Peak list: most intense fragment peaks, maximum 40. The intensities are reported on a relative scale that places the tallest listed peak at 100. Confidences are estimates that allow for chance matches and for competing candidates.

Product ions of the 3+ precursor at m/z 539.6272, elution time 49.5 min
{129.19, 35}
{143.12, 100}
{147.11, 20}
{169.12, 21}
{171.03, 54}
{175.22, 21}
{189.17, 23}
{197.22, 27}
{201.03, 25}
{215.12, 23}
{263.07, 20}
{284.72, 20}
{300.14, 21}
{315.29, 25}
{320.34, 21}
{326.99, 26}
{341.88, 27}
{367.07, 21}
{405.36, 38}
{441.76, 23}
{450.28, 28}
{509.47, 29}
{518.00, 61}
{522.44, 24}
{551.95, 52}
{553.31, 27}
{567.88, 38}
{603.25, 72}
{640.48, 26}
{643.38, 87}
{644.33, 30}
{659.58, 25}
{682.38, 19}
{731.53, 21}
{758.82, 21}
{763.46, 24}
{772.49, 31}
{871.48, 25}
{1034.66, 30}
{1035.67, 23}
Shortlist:
1. AVEIAVYVEPGKADR: 99%
Mods: none
Calculated monoisotopic mass: 1615.8570 Da
Precursor mass error: +1.7 ppm
Share of listed intensity explained: 45%
Residues whose order the peaks leave open: A1-V2, A5-V6, P10-D14
Peaks accounted for: 175.22 is y1 | 643.38 is y6 | 772.49 is y7 | 871.48 is y8 | 1034.66 is y9 | 518.00 is y9^2 | 603.25 is y11^2 | 659.58 is y12^2 | 171.03 is b2 | 300.14 is b3 | 143.12 is a2 | 644.33 is y6+i | 1035.67 is y9+i

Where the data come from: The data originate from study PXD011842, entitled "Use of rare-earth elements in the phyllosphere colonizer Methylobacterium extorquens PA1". The sample was sourced from Methylorubrum extorquens PA1. Conditions of this sample: strain: PA1; material: bacterial cells. The proteins underwent trypsin digestion. Acquisition details: instrument Orbitrap Fusion, fragmentation HCD. Fragment m/z values are accurate only to about 0.5.